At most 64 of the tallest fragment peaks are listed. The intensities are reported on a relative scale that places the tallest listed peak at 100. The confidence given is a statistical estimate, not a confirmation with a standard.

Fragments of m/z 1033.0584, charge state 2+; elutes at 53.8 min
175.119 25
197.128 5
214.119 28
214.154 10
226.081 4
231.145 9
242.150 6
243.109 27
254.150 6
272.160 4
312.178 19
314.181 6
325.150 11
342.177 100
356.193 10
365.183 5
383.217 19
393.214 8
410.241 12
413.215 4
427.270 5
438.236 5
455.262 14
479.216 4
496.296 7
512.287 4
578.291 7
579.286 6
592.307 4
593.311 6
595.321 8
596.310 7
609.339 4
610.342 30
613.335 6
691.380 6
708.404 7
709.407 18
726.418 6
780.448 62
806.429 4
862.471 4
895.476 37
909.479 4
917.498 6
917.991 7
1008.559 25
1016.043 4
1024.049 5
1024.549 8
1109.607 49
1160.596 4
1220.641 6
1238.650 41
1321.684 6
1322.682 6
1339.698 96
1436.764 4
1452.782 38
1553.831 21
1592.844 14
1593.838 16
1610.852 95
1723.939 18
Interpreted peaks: 175.119 is y(1) +R, 312.178 is y(2) +H, 383.217 is y(3) +A, 496.296 is y(4) +L, 610.342 is y(5) +N, 709.407 is y(6) +V, 780.448 is y(7) +A, 895.476 is y(8) +D, 1008.559 is y(9) +L, 1109.607 is y(10) +T, 1238.650 is y(11) +E, 1339.698 is y(12) +T, 1452.782 is y(13) +L, 1553.831 is y(14) +T, 1610.852 is y(15) +G, 1723.939 is y(16) +I, 862.471 is y(16)++, 214.119 is b(2) +VN, 342.177 is b(3) +Q, 455.262 is b(4) +I, 512.287 is b(5) +G, 613.335 is b(6) +T, 726.418 is b(7) +L, 593.311 is y(5)-NH3, 1220.641 is y(11)-H2O, 1321.684 is y(12)-H2O, 1322.682 is y(12)-NH3, 1592.844 is y(15)-H2O, 1593.838 is y(15)-NH3, 917.498 is y(17)-H2O++, 917.991 is y(17)-NH3++, 325.150 is b(3)-NH3, 438.236 is b(4)-NH3, 595.321 is b(6)-H2O, 596.310 is b(6)-NH3, 708.404 is b(7)-H2O, 314.181 is a(3), 427.270 is a(4), 1024.049 is parent-H2O++, 1024.549 is parent-NH3++, 214.154 is QI-CO internal, 242.150 is QI internal, 243.109 is NQ internal, 254.150 is IGT-H2O internal, 272.160 is IGT internal, 356.193 is NQI internal, 413.215 is NQIG internal
Ranking:
- VNQIGTLTETLDAVNLAHR 99%
Modifications: none; Chemical formula: C88H149N27O30; Theoretical neutral mass: 2064.0964 Da; Precursor error: +2.8 ppm; Explained intensity: 91%; Backbone bonds with an ion: 17 of 18; Species: Frankia alni

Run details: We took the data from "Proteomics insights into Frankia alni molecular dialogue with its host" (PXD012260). The origin of the sample is Frankia alni ACN14a. Recorded for this sample: strain: ACN14a. The protein sample was treated with trypsin for digestion. Instrument: Q Exactive.